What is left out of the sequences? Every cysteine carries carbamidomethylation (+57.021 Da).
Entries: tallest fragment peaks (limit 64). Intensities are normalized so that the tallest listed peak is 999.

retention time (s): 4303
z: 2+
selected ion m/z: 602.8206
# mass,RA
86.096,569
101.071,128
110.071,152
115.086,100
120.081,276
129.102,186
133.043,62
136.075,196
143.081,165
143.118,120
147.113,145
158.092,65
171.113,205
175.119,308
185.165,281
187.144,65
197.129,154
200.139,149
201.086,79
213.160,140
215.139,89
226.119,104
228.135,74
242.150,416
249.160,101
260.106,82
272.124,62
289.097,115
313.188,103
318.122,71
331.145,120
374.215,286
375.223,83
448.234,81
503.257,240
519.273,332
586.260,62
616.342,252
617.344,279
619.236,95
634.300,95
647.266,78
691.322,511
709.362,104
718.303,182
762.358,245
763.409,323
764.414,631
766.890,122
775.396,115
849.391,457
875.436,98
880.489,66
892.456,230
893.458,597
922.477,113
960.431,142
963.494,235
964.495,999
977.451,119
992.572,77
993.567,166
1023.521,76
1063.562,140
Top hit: AAVAEFLEAAGR
Est. probability: 0.99
PTMs: none | Elemental formula: C53H85N15O17 | Theoretical neutral mass: 1203.6248 Da | Explained intensity: 29% | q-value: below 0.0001 | Protein: SWI2/SNF2 Brahma-like putative (TGME49_320300, A0A125YUI6) | Neutral mass: 1203.627 Da | Order not fixed by the main ion series: A9-G11
Peak annotations: immonium L/I 86.096, b3 242.150, y7 763.409, y1 175.119, y4 374.215, immonium F 120.081, y6 616.342, y5 503.257, y9 963.494, y8 892.456, b2 143.081, b4 313.188, a2 115.086, y1-NH3 158.092, internal EAA 272.124
Probable second peptide in the scan: VCAVCGALQSAGDALCR, charge 3, m/z 603.28; its peaks: b2 260.106, b3 331.145, y3 448.234, y4 519.273, y5 634.300, b6 647.266, y6 691.322, b7 718.303, y7 762.358, y8 849.391, y9 977.451

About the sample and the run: Source species: Toxoplasma gondii ME49. Conditions of this sample: strain: ME49; extract: in-gel tryptic digest. Cleavage enzyme: trypsin. Data acquired on Orbitrap Eclipse.